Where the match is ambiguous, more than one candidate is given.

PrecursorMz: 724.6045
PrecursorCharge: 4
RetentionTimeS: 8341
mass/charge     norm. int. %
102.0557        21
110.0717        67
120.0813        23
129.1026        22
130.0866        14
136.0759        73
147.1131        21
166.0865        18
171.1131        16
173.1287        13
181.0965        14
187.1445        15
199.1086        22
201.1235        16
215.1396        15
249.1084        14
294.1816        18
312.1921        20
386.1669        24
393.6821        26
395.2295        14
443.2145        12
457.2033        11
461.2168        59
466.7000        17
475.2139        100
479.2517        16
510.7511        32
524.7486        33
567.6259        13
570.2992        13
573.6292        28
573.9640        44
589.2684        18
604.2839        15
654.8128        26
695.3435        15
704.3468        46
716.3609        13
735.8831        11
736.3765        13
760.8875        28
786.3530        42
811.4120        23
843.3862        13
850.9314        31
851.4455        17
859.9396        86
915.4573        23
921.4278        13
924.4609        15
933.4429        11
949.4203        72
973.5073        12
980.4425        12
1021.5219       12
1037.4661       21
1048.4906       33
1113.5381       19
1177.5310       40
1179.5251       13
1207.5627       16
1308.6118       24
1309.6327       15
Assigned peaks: y2 +TE at 249.11, y3 +H at 386.17, y4 +A at 457.20, y8 at 843.39, y9 +H at 980.44, y10 +G at 1037.47, y12 +GL at 1207.56, y12++ at 604.28, y13 +T at 1308.61, y13++ at 654.81, y14++ +V at 704.35, y15++ +I at 760.89, y16++ +T at 811.41, y17++ +P at 859.94, y17+++ at 573.63, y18++ +E at 924.46, b7 at 786.35, b7++ at 393.68, b8 +Y at 949.42, b8++ at 475.21, b9 +V at 1048.49, b9++ at 524.75, b10 +E at 1177.53, b10++ at 589.27, y14-H2O++ at 695.34, y17-H2O++ at 850.93, y18-H2O++ at 915.46, b8-NH3++ at 466.70, b10-CH4SO at 1113.54, a8 at 921.43, internal GL at 171.11, internal VT-CO at 173.13, internal PT-H2O at 181.10, internal TI-CO at 187.14, internal PT at 199.11, internal VT at 201.12, internal TI at 215.14, internal PTI-H2O at 294.18, internal PTI at 312.19, imm(E) at 102.06, imm(H) at 110.07, imm(Y) at 136.08, y17+++ isotope at 573.96
Candidate: VM(+15.99)DRPGNYVEPTIVTGLGHDASIAHTE - 0.99
Chemical formula: C124H195N35O43S | Theoretical neutral mass: 2894.3869 Da | Mass error: +0.7 ppm | Explained intensity: 77% | Backbone bonds with an ion: 15 of 26 | Organism: Homo sapiens

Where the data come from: The sample under study is from Homo sapiens. Experimental condition: method: Q Exactive, LC-MS/MS. Fragmented using HCD.